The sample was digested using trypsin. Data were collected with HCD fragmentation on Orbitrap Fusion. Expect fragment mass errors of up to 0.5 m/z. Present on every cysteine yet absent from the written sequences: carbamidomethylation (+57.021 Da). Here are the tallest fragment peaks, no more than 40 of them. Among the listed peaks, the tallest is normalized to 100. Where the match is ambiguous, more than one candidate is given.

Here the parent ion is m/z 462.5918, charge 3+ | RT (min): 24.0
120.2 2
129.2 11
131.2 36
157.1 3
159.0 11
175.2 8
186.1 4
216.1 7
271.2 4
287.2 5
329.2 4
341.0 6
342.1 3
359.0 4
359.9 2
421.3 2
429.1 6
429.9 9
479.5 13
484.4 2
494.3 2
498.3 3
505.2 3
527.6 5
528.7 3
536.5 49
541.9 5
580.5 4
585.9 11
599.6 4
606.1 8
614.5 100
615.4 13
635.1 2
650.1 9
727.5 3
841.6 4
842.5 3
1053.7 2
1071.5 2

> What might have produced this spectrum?
SAGVNVNQTALRR
Probability: 99%

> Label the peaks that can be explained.
175.2: y_1; 429.9: y_7++; 479.5: y_8++; 1071.5: y_9; 536.5: y_9++; 585.9: y_10++; 614.5: y_11++; 650.1: y_12++; 159.0: b_2; 216.1: b_3; 429.1: b_5; 157.1: y_1-H2O; 498.3: y_4-NH3; 131.2: a_2

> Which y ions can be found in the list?
y1, y7, y8, y9, y10, y11 and y12.

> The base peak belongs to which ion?
Ion: y_11++. m/z: 614.5. Corresponds to the last 11 residues (GVNVNQTALRR), charge 2+.

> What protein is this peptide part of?
Parvulin-like PPIase (KEC54_26695, A0AAX3WEU1), residues 616 to 628 (other genes whose proteins hold it: 2).

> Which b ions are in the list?
b2, b3 and b5.